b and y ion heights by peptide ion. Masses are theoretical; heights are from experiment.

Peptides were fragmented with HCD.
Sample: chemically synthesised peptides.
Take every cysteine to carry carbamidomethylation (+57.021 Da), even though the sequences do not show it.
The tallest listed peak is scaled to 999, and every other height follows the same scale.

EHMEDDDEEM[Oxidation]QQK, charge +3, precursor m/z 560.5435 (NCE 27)
147.113 450 y1
267.109 290 b2
275.171 140 y2
275.636 100 y4++
321.613 50 b5++
340.158 120 y5++
379.127 120 b6++
398.149 220 b3
403.230 230 y3
404.679 50 y6++
436.640 200 b7++
462.192 60 y7++
501.161 100 b8++
527.192 260 b4
550.265 839 y4
565.683 70 b9++
639.200 80 b10++
642.219 280 b5
679.308 999 y5
703.230 70 b11++
757.246 589 b6
767.259 40 b12++
808.351 290 y6
872.273 919 b7
923.378 80 y7
1001.315 430 b8
1130.358 150 b9
1277.393 40 b10

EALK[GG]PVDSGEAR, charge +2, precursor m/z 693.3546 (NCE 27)
201.087 50 b2
246.156 30 y2
314.171 20 b3
519.252 50 y5
536.773 130 y9++
556.309 120 b4
593.315 70 y10++
634.279 40 y6
733.348 20 y7
830.400 999 y8
1072.538 60 y9

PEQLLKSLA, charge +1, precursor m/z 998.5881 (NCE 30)
227.103 120 b2
355.161 819 b3
418.266 200 y4
468.245 999 b4
531.350 80 y5
581.329 480 b5
709.424 280 b6
796.456 300 b7
909.540 230 b8

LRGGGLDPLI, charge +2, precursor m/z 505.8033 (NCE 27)
132.102 230 y1
245.186 51 y2
335.188 102 b7++
342.239 205 y3
383.714 333 b8++
440.256 77 b9++
457.266 51 y4
554.341 102 b6
669.368 999 b7
766.421 307 b8
879.505 307 b9

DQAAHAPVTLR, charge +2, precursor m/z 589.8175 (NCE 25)
175.119 130 y1
244.093 390 b2
288.203 20 y2
315.130 529 b3
386.167 220 b4
389.251 40 y3
397.238 490 y7++
432.756 280 y8++
468.275 539 y9++
488.319 10 y4
523.226 440 b5
532.304 519 y10++
585.372 999 y5
594.263 549 b6
656.409 799 y6
790.384 40 b8
793.468 759 y7
864.505 240 y8
891.432 20 b9
935.542 220 y9
1004.516 40 b10

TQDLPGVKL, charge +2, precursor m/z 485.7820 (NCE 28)
132.102 80 y1
230.114 589 b2
257.173 40 y5++
260.197 320 y2
345.140 480 b3
359.265 20 y3
416.287 50 y4
435.258 60 y8++
458.225 90 b4
513.340 999 y5
612.299 10 b6
626.424 220 y6
711.367 70 b7
741.451 989 y7
839.462 10 b8
869.509 80 y8

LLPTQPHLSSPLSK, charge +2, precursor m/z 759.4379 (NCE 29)
147.113 10 y1
227.175 40 b2
234.145 30 y2
434.748 10 y8++
444.282 30 y4
483.274 30 y9++
531.314 10 y5
547.304 20 y10++
553.334 10 b5
597.828 30 y11++
618.346 40 y6
646.354 999 y12++
702.896 50 y13++
731.430 20 y7
868.489 20 y8
965.541 280 y9
1093.600 10 y10
1194.648 20 y11
1291.700 130 y12

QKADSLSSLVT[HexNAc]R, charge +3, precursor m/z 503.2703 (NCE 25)
175.119 110 y1
257.161 140 b2
322.174 100 b6++
328.198 260 b3
365.690 70 b7++
443.225 140 b4
479.246 250 y2
530.257 110 b5
578.314 999 y3
626.325 639 y10++
643.341 200 b6
691.398 230 y4
730.373 90 b7
778.430 450 y5
817.405 140 b8
865.463 390 y6
930.489 90 b9
978.547 180 y7